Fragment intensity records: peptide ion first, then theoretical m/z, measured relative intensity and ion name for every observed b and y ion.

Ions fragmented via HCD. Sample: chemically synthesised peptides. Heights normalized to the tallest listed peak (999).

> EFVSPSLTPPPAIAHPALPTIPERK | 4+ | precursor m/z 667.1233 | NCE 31
	147.113 100 (y1)
	265.158 100 (y4++)
	277.118 350 (b2)
	303.214 30 (y2)
	321.700 20 (y5++)
	376.187 130 (b3)
	420.751 180 (y7++)
	463.219 80 (b4)
	477.293 60 (y8++)
	529.309 390 (y4)
	537.651 30 (y15+++)
	561.338 140 (y10++)
	570.002 140 (y16+++)
	602.353 380 (y17+++)
	629.867 30 (y11++)
	636.035 30 (y18+++)
	642.393 40 (y5)
	647.304 50 (b6)
	735.091 40 (y21+++)
	743.441 50 (y6)
	757.446 30 (y14++)
	760.388 70 (b7)
	805.972 310 (y15++)
	821.435 30 (b16++)
	840.494 490 (y7)
	854.499 589 (y16++)
	861.435 70 (b8)
	903.025 999 (y17++)
	953.578 190 (y8)
	1024.615 30 (y9)
	1053.607 40 (y20++)
	1121.668 290 (y10)
	1145.650 20 (y22++)
	1258.727 50 (y11)
	1329.764 30 (y12)
	1610.938 30 (y15)

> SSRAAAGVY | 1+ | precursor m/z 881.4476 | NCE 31
	331.172 719 (b3)
	402.210 250 (b4)
	473.247 150 (b5)
	544.284 420 (b6)
	601.305 310 (b7)
	700.374 999 (b8)
	707.383 160 (y7)

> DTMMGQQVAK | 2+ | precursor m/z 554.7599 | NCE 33
	147.113 320 (y1)
	217.082 380 (b2)
	218.150 180 (y2)
	317.218 180 (y3)
	348.122 90 (b3)
	381.202 20 (y7++)
	445.277 110 (y4)
	573.336 60 (y5)
	630.357 999 (y6)
	761.397 789 (y7)
	892.438 300 (y8)

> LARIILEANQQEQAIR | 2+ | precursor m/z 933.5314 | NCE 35
	175.119 999 (y1)
	185.128 241 (b2)
	288.203 99 (y2)
	341.230 680 (b3)
	359.240 154 (y3)
	454.314 154 (b4)
	487.299 560 (y4)
	497.806 55 (b9++)
	561.835 99 (b10++)
	567.398 252 (b5)
	616.341 121 (y5)
	625.864 77 (b11++)
	680.482 252 (b6)
	690.386 99 (b12++)
	744.400 121 (y6)
	754.415 44 (b13++)
	789.934 88 (b14++)
	809.524 549 (b7)
	841.471 143 (y14++)
	846.476 22 (b15++)
	872.458 121 (y7)
	876.989 88 (y15++)
	880.561 220 (b8)
	986.501 220 (y8)
	994.604 241 (b9)
	1057.538 714 (y9)
	1122.663 176 (b10)
	1186.581 483 (y10)
	1250.722 110 (b11)
	1299.665 549 (y11)
	1379.764 285 (b12)
	1412.749 461 (y12)
	1507.823 99 (b13)
	1525.833 362 (y13)
	1578.860 99 (b14)
	1691.944 110 (b15)

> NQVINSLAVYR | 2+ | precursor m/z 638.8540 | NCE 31
	175.119 100 (y1)
	243.109 939 (b2)
	338.182 100 (y2)
	342.177 609 (b3)
	437.251 50 (y3)
	455.261 50 (b4)
	508.288 130 (y4)
	621.372 90 (y5)
	708.404 400 (y6)
	822.447 919 (y7)
	935.531 999 (y8)
	1034.599 709 (y9)

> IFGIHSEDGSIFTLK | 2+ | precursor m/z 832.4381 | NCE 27
	147.113 180 (y1)
	260.197 230 (y2)
	261.160 260 (b2)
	318.181 460 (b3)
	361.245 200 (y3)
	508.313 160 (y4)
	568.324 290 (b5)
	617.309 999 (y11++)
	655.356 160 (b6)
	673.851 190 (y12++)
	702.362 709 (y13++)
	702.843 170 (b13++)
	775.896 599 (y14++)
	784.399 150 (b7)
	880.477 200 (y8)
	956.447 130 (b9)
	1009.520 220 (y9)
	1043.479 180 (b10)
	1096.552 629 (y10)
	1233.611 809 (y11)
	1303.632 230 (b12)
	1403.717 150 (y13)
	1517.763 170 (b14)

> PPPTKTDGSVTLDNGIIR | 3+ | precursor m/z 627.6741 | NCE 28
	175.119 139 (y1)
	195.113 111 (b2)
	288.203 83 (y2)
	369.195 139 (b7++)
	400.735 83 (y7++)
	441.222 55 (b9++)
	451.259 111 (y8++)
	458.309 139 (y4)
	490.756 194 (b10++)
	521.308 55 (b5)
	541.280 166 (b11++)
	572.352 416 (y5)
	597.822 83 (b12++)
	655.335 166 (b13++)
	687.378 971 (y6)
	737.383 83 (b7)
	800.462 638 (y7)
	843.955 666 (y16++)
	881.436 83 (b9)
	892.481 638 (y17++)
	901.510 999 (y8)
	980.505 111 (b10)
	1000.579 111 (y9)
	1081.552 28 (b11)
	1144.632 83 (y11)

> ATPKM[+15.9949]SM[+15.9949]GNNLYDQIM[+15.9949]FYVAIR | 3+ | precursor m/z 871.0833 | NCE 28
	173.092 220 (b2)
	175.119 290 (y1)
	288.203 170 (y2)
	359.240 500 (y3)
	458.241 80 (y7++)
	458.309 290 (y4)
	514.784 80 (y8++)
	532.729 270 (b10++)
	589.271 430 (b11++)
	621.372 330 (y5)
	632.307 20 (b6)
	636.326 30 (y10++)
	670.802 50 (b12++)
	717.858 70 (y11++)
	728.316 110 (b13++)
	768.440 569 (y6)
	779.343 80 (b7)
	792.345 130 (b14++)
	836.364 30 (b8)
	848.887 80 (b15++)
	915.476 999 (y7)
	922.405 30 (b16++)
	950.407 50 (b9)
	1028.560 390 (y8)
	1064.450 110 (b10)
	1156.618 250 (y9)
	1177.534 120 (b11)
	1220.079 80 (y20++)
	1271.645 539 (y10)
	1340.597 30 (b12)
	1434.709 410 (y11)
	1455.624 50 (b13)
	1547.793 30 (y12)
	1661.836 20 (y13)

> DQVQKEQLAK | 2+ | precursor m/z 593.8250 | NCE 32
	147.113 280 (y1)
	218.150 270 (y2)
	244.093 999 (b2)
	331.234 90 (y3)
	343.161 190 (b3)
	358.719 10 (y6++)
	422.748 20 (y7++)
	428.712 40 (b7++)
	459.293 80 (y4)
	471.220 30 (b4)
	472.282 220 (y8++)
	485.254 10 (b8++)
	536.311 180 (y9++)
	588.335 180 (y5)
	599.315 10 (b5)
	716.430 280 (y6)
	728.357 60 (b6)
	844.489 350 (y7)
	856.416 140 (b7)
	943.557 350 (y8)
	969.500 70 (b8)
	1040.537 50 (b9)

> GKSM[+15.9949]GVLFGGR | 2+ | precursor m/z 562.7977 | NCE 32
	175.119 81 (y1)
	186.124 976 (b2)
	232.140 35 (y2)
	273.156 174 (b3)
	289.162 290 (y3)
	420.191 70 (b4)
	426.723 23 (y8++)
	436.230 441 (y4)
	470.239 58 (y9++)
	477.213 12 (b5)
	534.287 209 (y10++)
	549.314 837 (y5)
	576.281 93 (b6)
	648.383 186 (y6)
	689.365 58 (b7)
	705.404 999 (y7)
	836.433 46 (b8)
	852.440 279 (y8)
	939.472 929 (y9)
	950.476 12 (b10)

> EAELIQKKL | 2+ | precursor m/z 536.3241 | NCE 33
	132.102 90 (y1)
	201.087 699 (b2)
	260.197 340 (y2)
	315.221 40 (y5++)
	330.130 999 (b3)
	371.763 110 (y6++)
	388.292 270 (y3)
	436.284 130 (y7++)
	443.214 420 (b4)
	471.803 270 (y8++)
	516.350 230 (y4)
	556.298 130 (b5)
	629.434 509 (y5)
	742.519 340 (y6)
	871.561 130 (y7)
	942.598 50 (y8)

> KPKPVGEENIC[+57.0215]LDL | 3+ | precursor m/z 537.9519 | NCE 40
	132.102 999 (y1)
	226.155 460 (b2)
	247.129 779 (y2)
	354.250 130 (b3)
	360.213 40 (y3)
	368.721 40 (b7++)
	433.243 140 (b8++)
	490.264 729 (b9++)
	520.244 20 (y4)
	546.806 170 (b10++)
	550.371 70 (b5)
	607.393 30 (b6)
	626.821 30 (b11++)
	736.435 70 (b7)
	865.478 100 (b8)
	979.521 350 (b9)
	1092.605 120 (b10)

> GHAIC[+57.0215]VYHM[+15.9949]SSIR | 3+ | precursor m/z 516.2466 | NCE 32
	175.119 190 (y1)
	195.088 999 (b2)
	266.125 380 (b3)
	270.123 20 (b5++)
	288.203 60 (y2)
	373.684 200 (y6++)
	375.235 60 (y3)
	379.209 100 (b4)
	455.216 80 (y7++)
	462.267 300 (y4)
	469.719 80 (b8++)
	504.750 70 (y8++)
	539.240 80 (b5)
	584.766 300 (y9++)
	609.302 509 (y5)
	638.308 190 (b6)
	641.308 200 (y10++)
	676.826 370 (y11++)
	746.361 380 (y6)
	801.371 110 (b7)
	909.425 200 (y7)
	1008.493 80 (y8)
	1168.524 70 (y9)

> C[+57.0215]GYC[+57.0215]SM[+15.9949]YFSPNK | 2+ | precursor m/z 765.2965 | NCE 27
	147.113 70 (y1)
	218.059 549 (b2)
	261.156 130 (y2)
	358.208 999 (y3)
	381.123 799 (b3)
	445.241 889 (y4)
	541.153 170 (b4)
	575.239 90 (y9++)
	592.309 270 (y5)
	628.185 20 (b5)
	656.770 130 (y10++)
	755.372 280 (y6)
	775.221 70 (b6)
	902.408 160 (y7)
	938.284 100 (b7)
	989.440 619 (y8)
	1149.470 699 (y9)
	1172.385 140 (b9)
	1312.534 210 (y10)
	1369.555 90 (y11)